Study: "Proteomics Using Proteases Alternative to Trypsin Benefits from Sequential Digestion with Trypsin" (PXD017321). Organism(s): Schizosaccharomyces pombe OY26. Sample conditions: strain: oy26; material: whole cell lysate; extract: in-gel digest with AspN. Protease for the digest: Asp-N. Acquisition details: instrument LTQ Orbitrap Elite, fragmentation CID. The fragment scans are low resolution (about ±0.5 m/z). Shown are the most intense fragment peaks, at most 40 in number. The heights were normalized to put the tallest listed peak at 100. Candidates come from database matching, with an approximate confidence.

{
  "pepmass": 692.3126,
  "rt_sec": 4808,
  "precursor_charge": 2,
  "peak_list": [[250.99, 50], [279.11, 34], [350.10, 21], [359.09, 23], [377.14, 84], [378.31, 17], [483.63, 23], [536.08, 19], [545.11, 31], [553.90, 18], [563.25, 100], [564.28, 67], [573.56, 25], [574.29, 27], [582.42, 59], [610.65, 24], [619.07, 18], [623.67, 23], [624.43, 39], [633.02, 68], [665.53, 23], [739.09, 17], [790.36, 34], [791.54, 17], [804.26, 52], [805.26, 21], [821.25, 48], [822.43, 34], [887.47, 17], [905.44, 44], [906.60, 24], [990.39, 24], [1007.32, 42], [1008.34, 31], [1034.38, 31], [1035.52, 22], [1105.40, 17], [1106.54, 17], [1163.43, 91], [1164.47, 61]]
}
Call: DYAEDNLWRTT
Match confidence: confident, 99%
PTMs: none; Molecular formula: C60H86N16O22; Bonds covered: 7 of 10; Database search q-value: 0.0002; Precursor neutral mass: 1382.611 Da; Order not shown by the fragments: D1-Y2, N6-L7
Identified fragments:
377.14,y3 +RTT
563.25,y4 +W
790.36,y6 +NL
905.44,y7 +D
1034.38,y8 +E
1105.40,y9 +A
279.11,b2 +DY
350.10,b3 +A
821.25,b7
1007.32,b8 +W
1163.43,b9 +R
582.42,b9++
359.09,y3-H2O
804.26,b7-NH3
990.39,b8-NH3
250.99,a2
378.31,y3 isotope
791.54,y6 isotope
805.26,b7-NH3 isotope
906.60,y7 isotope
1008.34,b8 isotope
1035.52,y8 isotope
1164.47,b9 isotope